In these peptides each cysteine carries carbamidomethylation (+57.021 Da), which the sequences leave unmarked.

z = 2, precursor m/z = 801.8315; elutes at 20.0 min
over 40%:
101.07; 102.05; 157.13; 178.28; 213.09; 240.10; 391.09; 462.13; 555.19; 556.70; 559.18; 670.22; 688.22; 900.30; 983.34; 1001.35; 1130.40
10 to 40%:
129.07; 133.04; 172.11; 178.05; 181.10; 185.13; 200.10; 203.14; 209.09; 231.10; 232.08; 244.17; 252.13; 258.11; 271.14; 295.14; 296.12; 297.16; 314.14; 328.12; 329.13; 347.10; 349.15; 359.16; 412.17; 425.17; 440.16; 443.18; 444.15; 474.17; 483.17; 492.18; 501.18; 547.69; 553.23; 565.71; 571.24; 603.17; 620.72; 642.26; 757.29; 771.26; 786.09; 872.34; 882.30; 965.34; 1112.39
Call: EPACDDPDTEQAALA 0.90
Explained intensity: 57% | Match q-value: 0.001 | Species: Bos taurus | Precursor neutral mass: 1601.648 Da | Specificity: one end was not made by the enzyme | Residues whose order the peaks leave open: E1-D6, P7-D8, Q11-A13, L14-A15
Annotation: 101.07: imm. Q; 102.05: a1+; 133.04: imm. C(cam); 185.13: y2-H2O+; 203.14: y2+; 209.09: b2-H2O+; 271.14: internal QAA; 296.12: internal PDT-H2O; 314.14: internal PDT; 328.12: internal DDP; 329.13: internal PAC; 347.10: internal ACD; 359.16: internal TEQ; 391.09: internal CDD; 440.16: b4-H2O+; 443.18: internal PDTE; 444.15: internal PACD; 462.13: internal ACDD; 555.19: b5-H2O+; 559.18: internal PACDD; 571.24: internal PDTEQ; 670.22: b6-H2O+; 688.22: b6+; 882.30: b8-H2O+; 900.30: b8+; 983.34: b9-H2O+; 1001.35: b9+; 1112.39: b10-H2O+; 1130.40: b10+

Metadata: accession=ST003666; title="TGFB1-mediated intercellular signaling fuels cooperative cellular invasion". The sample derives from Homo sapiens. Cleaved with trypsin. For these measurements the instrument was Thermo Orbitrap Fusion Lumos Tribrid and fragmentation was done by HCD.